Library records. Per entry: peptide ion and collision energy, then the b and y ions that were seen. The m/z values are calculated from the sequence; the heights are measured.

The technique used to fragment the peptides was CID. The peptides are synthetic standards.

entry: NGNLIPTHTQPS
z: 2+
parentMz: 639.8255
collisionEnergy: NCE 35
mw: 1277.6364
msms:
  - [203.103, 150, "y2"]
  - [286.115, 50, "b3"]
  - [384.188, 20, "y7++"]
  - [399.199, 150, "b4"]
  - [424.225, 10, "b8++"]
  - [440.730, 10, "y8++"]
  - [497.272, 10, "y9++"]
  - [512.283, 260, "b5"]
  - [538.778, 60, "b10++"]
  - [554.293, 90, "y10++"]
  - [569.268, 80, "y5"]
  - [582.804, 40, "y11++"]
  - [587.304, 250, "b11++"]
  - [609.336, 40, "b6"]
  - [767.368, 999, "y7"]
  - [847.442, 20, "b8"]
  - [880.452, 180, "y8"]
  - [948.490, 20, "b9"]
  - [993.536, 50, "y9"]
  - [1076.548, 539, "b10"]

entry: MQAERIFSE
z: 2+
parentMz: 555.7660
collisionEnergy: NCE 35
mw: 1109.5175
msms:
  - [235.092, 370, "y2"]
  - [260.106, 351, "b2"]
  - [331.143, 74, "b3"]
  - [365.189, 37, "b6++"]
  - [382.161, 185, "y3"]
  - [426.217, 37, "y7++"]
  - [438.723, 351, "b7++"]
  - [460.186, 37, "b4"]
  - [482.239, 259, "b8++"]
  - [490.246, 92, "y8++"]
  - [495.245, 37, "y4"]
  - [616.287, 74, "b5"]
  - [651.346, 92, "y5"]
  - [729.371, 278, "b6"]
  - [780.389, 148, "y6"]
  - [851.426, 999, "y7"]
  - [876.440, 592, "b7"]
  - [963.472, 130, "b8"]
  - [979.484, 74, "y8"]

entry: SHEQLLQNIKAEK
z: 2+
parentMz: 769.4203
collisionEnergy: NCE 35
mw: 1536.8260
msms:
  - [225.098, 190, "b2"]
  - [276.155, 70, "y2"]
  - [347.193, 400, "y3"]
  - [354.141, 290, "b3"]
  - [472.282, 10, "y8++"]
  - [475.287, 320, "y4"]
  - [482.199, 260, "b4"]
  - [532.280, 30, "b9++"]
  - [588.372, 150, "y5"]
  - [595.283, 519, "b5"]
  - [596.328, 130, "b10++"]
  - [631.846, 250, "b11++"]
  - [657.375, 320, "y11++"]
  - [696.367, 999, "b12++"]
  - [702.414, 460, "y6"]
  - [708.367, 519, "b6"]
  - [725.904, 250, "y12++"]
  - [830.473, 440, "y7"]
  - [836.426, 320, "b7"]
  - [943.557, 839, "y8"]
  - [950.469, 190, "b8"]
  - [1056.641, 440, "y9"]
  - [1063.553, 899, "b9"]
  - [1184.700, 440, "y10"]
  - [1191.648, 310, "b10"]
  - [1262.685, 170, "b11"]
  - [1313.742, 609, "y11"]
  - [1391.728, 140, "b12"]

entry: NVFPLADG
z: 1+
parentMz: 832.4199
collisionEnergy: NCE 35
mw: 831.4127
msms:
  - [361.187, 50, "b3"]
  - [458.240, 20, "b4"]
  - [472.240, 999, "y5"]
  - [571.324, 60, "b5"]
  - [619.309, 430, "y6"]
  - [642.361, 400, "b6"]
  - [718.377, 10, "y7"]
  - [757.388, 180, "b7"]

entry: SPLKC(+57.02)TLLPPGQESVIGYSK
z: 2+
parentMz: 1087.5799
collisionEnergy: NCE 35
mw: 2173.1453
msms:
  - [426.271, 20, "b4"]
  - [454.230, 20, "y4"]
  - [567.314, 30, "y5"]
  - [586.302, 20, "b5"]
  - [631.325, 10, "y12++"]
  - [646.855, 10, "b12++"]
  - [666.382, 10, "y6"]
  - [687.349, 20, "b6"]
  - [711.376, 10, "b13++"]
  - [744.409, 10, "y14++"]
  - [753.414, 40, "y7"]
  - [754.893, 40, "b14++"]
  - [800.433, 70, "b7"]
  - [804.427, 20, "b15++"]
  - [860.969, 10, "b16++"]
  - [874.948, 20, "y16++"]
  - [882.457, 20, "y8"]
  - [889.479, 20, "b17++"]
  - [913.518, 749, "b8"]
  - [938.995, 60, "y17++"]
  - [971.011, 10, "b18++"]
  - [995.538, 40, "y18++"]
  - [1010.570, 50, "b9"]
  - [1014.527, 40, "b19++"]
  - [1044.064, 60, "y19++"]
  - [1067.537, 40, "y10"]
  - [1164.645, 30, "b11"]
  - [1261.642, 999, "y12"]
  - [1374.726, 90, "y13"]
  - [1421.746, 20, "b13"]
  - [1487.810, 20, "y14"]
  - [1588.858, 10, "y15"]
  - [1607.846, 20, "b15"]
  - [1720.930, 30, "b16"]
  - [1748.889, 20, "y16"]

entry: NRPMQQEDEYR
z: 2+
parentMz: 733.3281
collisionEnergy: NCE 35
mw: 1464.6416
msms:
  - [271.151, 100, "b2"]
  - [338.182, 639, "y2"]
  - [467.225, 529, "y3"]
  - [499.245, 20, "b4"]
  - [500.219, 10, "b8++"]
  - [564.741, 30, "b9++"]
  - [582.252, 160, "y4"]
  - [598.256, 150, "y9++"]
  - [627.303, 50, "b5"]
  - [646.272, 20, "b10++"]
  - [676.307, 40, "y10++"]
  - [711.294, 70, "y5"]
  - [755.362, 40, "b6"]
  - [839.353, 60, "y6"]
  - [884.404, 190, "b7"]
  - [967.412, 60, "y7"]
  - [999.431, 999, "b8"]
  - [1098.452, 30, "y8"]
  - [1128.474, 819, "b9"]
  - [1195.505, 629, "y9"]
  - [1291.537, 120, "b10"]

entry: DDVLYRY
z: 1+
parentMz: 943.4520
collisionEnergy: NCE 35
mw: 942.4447
msms:
  - [330.130, 30, "b3"]
  - [443.214, 20, "b4"]
  - [501.246, 20, "y3"]
  - [606.277, 20, "b5"]
  - [614.330, 20, "y4"]
  - [713.398, 999, "y5"]
  - [762.378, 160, "b6"]
  - [828.425, 490, "y6"]

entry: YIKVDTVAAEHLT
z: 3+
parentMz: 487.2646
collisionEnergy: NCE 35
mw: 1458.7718
msms:
  - [185.608, 40, "y3++"]
  - [233.150, 20, "y2"]
  - [250.129, 10, "y4++"]
  - [277.155, 70, "b2"]
  - [285.648, 80, "y5++"]
  - [321.166, 549, "y6++"]
  - [360.700, 50, "b6++"]
  - [370.208, 110, "y3"]
  - [405.250, 60, "b3"]
  - [410.234, 529, "b7++"]
  - [421.224, 50, "y8++"]
  - [445.753, 480, "b8++"]
  - [478.738, 120, "y9++"]
  - [481.271, 70, "b9++"]
  - [499.251, 250, "y4"]
  - [528.272, 20, "y10++"]
  - [545.793, 30, "b10++"]
  - [570.288, 559, "y5"]
  - [592.320, 100, "y11++"]
  - [614.322, 120, "b11++"]
  - [619.345, 50, "b5"]
  - [641.325, 999, "y6"]
  - [648.862, 20, "y12++"]
  - [670.864, 400, "b12++"]
  - [720.393, 290, "b6"]
  - [740.394, 20, "y7"]
  - [819.461, 300, "b7"]
  - [890.498, 30, "b8"]

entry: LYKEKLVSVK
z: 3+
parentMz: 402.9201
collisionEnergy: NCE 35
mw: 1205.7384
msms:
  - [147.113, 60, "y1"]
  - [216.644, 20, "y4++"]
  - [246.181, 20, "y2"]
  - [273.186, 60, "y5++"]
  - [277.155, 60, "b2"]
  - [331.697, 130, "b5++"]
  - [333.213, 170, "y3"]
  - [337.234, 230, "y6++"]
  - [388.239, 240, "b6++"]
  - [432.282, 180, "y4"]
  - [437.773, 120, "b7++"]
  - [465.803, 460, "y8++"]
  - [481.289, 150, "b8++"]
  - [530.824, 130, "b9++"]
  - [534.292, 60, "b4"]
  - [545.366, 190, "y5"]
  - [547.334, 999, "y9++"]
  - [662.387, 60, "b5"]
  - [673.461, 40, "y6"]
  - [802.503, 50, "y7"]
  - [874.540, 20, "b7"]

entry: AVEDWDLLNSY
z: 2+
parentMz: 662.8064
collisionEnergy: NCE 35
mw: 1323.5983
msms:
  - [269.113, 208, "y2"]
  - [300.155, 55, "b3"]
  - [383.156, 373, "y3"]
  - [415.182, 121, "b4"]
  - [496.240, 417, "y4"]
  - [601.262, 999, "b5"]
  - [609.324, 472, "y5"]
  - [716.289, 406, "b6"]
  - [724.351, 911, "y6"]
  - [829.373, 483, "b7"]
  - [910.430, 77, "y7"]
  - [942.457, 725, "b8"]
  - [1025.457, 66, "y8"]
  - [1056.500, 263, "b9"]
  - [1143.532, 351, "b10"]
  - [1154.500, 33, "y9"]

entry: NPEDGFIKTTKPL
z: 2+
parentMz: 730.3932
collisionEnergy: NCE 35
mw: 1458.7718
msms:
  - [212.103, 10, "b2"]
  - [229.155, 371, "y2"]
  - [341.146, 51, "b3"]
  - [344.224, 21, "y6++"]
  - [357.250, 82, "y3"]
  - [400.766, 21, "y7++"]
  - [451.224, 10, "b8++"]
  - [456.173, 175, "b4"]
  - [458.297, 72, "y4"]
  - [474.300, 21, "y8++"]
  - [502.811, 93, "y9++"]
  - [513.194, 72, "b5"]
  - [552.272, 51, "b10++"]
  - [559.345, 216, "y5"]
  - [560.324, 124, "y10++"]
  - [616.320, 350, "b11++"]
  - [624.845, 227, "y11++"]
  - [660.262, 144, "b6"]
  - [664.846, 371, "b12++"]
  - [673.372, 474, "y12++"]
  - [687.440, 268, "y6"]
  - [773.346, 196, "b7"]
  - [800.524, 134, "y7"]
  - [901.441, 103, "b8"]
  - [947.592, 51, "y8"]
  - [1002.489, 113, "b9"]
  - [1004.614, 587, "y9"]
  - [1103.537, 237, "b10"]
  - [1119.641, 185, "y10"]
  - [1231.632, 999, "b11"]
  - [1248.683, 41, "y11"]